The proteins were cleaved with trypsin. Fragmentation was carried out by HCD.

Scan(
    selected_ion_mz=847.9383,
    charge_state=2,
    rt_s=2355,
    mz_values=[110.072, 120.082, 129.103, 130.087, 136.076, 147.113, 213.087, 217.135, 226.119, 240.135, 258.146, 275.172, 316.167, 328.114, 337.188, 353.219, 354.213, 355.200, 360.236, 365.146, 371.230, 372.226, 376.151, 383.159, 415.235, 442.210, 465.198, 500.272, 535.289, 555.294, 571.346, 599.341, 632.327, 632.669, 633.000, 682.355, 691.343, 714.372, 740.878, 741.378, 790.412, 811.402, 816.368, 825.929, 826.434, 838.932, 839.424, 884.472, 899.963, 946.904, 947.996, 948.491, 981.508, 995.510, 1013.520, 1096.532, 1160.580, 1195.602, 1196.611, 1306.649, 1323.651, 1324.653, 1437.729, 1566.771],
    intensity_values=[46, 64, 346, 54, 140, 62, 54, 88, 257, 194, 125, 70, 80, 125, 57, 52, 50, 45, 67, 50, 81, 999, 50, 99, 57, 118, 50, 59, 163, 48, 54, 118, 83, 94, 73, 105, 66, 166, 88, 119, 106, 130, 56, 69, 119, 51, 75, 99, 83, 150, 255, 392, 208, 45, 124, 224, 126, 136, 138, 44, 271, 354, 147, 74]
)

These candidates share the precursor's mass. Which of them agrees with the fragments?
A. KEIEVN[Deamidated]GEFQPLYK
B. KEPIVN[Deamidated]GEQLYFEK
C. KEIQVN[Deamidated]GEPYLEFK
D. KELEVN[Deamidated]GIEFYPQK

The answer is D, KELEVN[Deamidated]GIEFYPQK. Count of matched b and y ions: 12 for A, 6 for B, 6 for C and 21 for D.

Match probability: 99%
Annotated peaks:
imm. F 120.082
y_1-18 129.103
y_1-17 130.087
imm. Y 136.076
y_1 147.113
int PQ 226.119
b_2-18 240.135
b_2 258.146
y_2 275.172
b_3-18 353.219
y_3-18 354.213
y_3-17 355.200
b_3 371.230
y_3 372.226
b_4 500.272
y_4 535.289
a_5 571.346
b_5 599.341
y_5 682.355
b_6 714.372
y_6 811.402
precursor-18^2 838.932
precursor-17^2 839.424
b_8 884.472
y_8 981.508
b_9-18 995.510
b_9 1013.520
y_9 1096.532
b_10 1160.580
y_10 1195.602
y_10+i 1196.611
b_11 1323.651
y_11 1324.653
y_12 1437.729
y_13 1566.771